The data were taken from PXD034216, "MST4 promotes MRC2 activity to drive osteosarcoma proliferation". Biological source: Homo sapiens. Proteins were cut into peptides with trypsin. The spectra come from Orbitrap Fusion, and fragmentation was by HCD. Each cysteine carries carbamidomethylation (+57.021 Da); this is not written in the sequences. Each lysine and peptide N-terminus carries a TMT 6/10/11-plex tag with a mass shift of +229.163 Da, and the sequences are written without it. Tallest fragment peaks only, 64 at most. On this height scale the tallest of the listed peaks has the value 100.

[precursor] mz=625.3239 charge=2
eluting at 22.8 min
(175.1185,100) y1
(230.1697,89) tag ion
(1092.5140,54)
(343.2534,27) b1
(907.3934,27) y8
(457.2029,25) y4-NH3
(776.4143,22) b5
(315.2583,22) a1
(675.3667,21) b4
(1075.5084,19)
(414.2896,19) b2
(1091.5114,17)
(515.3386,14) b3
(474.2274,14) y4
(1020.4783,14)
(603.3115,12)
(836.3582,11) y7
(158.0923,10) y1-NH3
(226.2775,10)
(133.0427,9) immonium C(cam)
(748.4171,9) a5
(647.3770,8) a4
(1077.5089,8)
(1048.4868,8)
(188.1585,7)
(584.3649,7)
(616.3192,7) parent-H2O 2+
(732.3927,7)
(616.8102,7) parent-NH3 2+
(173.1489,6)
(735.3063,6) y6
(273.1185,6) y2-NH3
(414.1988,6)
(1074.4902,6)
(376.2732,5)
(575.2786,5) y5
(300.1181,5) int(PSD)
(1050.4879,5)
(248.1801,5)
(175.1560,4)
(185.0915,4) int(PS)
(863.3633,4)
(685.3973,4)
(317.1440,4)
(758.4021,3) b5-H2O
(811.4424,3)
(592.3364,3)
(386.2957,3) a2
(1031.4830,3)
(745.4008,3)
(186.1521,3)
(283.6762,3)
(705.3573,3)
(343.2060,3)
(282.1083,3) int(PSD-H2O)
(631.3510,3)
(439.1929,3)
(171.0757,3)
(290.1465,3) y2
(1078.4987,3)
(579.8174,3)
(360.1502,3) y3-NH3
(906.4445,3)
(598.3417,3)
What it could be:
1. LATCTPSDR (0.99)
Modified residues: only the fixed ones | Molecular formula: C48[13C]4H89N14[15N]O18S | Monoisotopic mass: 1248.6335 Da | Precursor mass error: -0.2 ppm | Intensity explained: 65% | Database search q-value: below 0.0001 | Precursor neutral mass: 1248.633 Da | Order not shown by the fragments: P6-S7